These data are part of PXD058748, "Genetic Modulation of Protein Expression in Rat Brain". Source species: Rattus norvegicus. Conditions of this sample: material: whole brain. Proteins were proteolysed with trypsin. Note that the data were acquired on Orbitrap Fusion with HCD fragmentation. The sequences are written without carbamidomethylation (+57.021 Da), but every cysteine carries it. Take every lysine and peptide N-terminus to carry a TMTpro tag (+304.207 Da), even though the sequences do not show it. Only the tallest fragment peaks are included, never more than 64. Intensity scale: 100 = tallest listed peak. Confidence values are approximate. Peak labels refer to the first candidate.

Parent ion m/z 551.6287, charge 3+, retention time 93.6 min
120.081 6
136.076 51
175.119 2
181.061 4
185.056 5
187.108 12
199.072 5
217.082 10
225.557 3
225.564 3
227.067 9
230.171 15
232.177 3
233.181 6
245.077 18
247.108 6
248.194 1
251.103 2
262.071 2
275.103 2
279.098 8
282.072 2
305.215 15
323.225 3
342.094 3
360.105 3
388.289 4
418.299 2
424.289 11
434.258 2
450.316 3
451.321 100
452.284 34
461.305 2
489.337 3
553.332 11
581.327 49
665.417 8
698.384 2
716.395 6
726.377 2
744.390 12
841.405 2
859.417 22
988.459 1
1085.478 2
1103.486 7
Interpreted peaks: 451.32 [y1], 665.42 [y3], 452.28 [b1], 581.33 [b2], 744.39 [b3], 859.42 [b4], 988.46 [b5], 1103.49 [b6], 726.38 [b3-H2O], 841.41 [b4-H2O], 1085.48 [b6-H2O], 424.29 [a1], 553.33 [a2], 716.40 [a3], 217.08 [internal-DE-CO], 227.07 [internal-DE-H2O], 245.08 [internal-DE], 251.10 [internal-YD-CO], 279.10 [internal-YD], 342.09 [internal-DED-H2O], 360.11 [internal-DED], 120.08 [immonium F], 136.08 [immonium Y], 305.22 [cleaved tag]
Leading candidate: FEYDEDVK
Probability correct: 99%
Molecular formula: C63[13C]14H115N11[15N]4O24 | Calculated mass: 1651.8590 Da | Precursor mass error: +3.2 ppm | Cleavages seen: 7 of 7 | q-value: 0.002 | Protein: Ubiquitin carboxyl-terminal hydrolase (Usp5, A6ILL7) | Position in protein: 114-121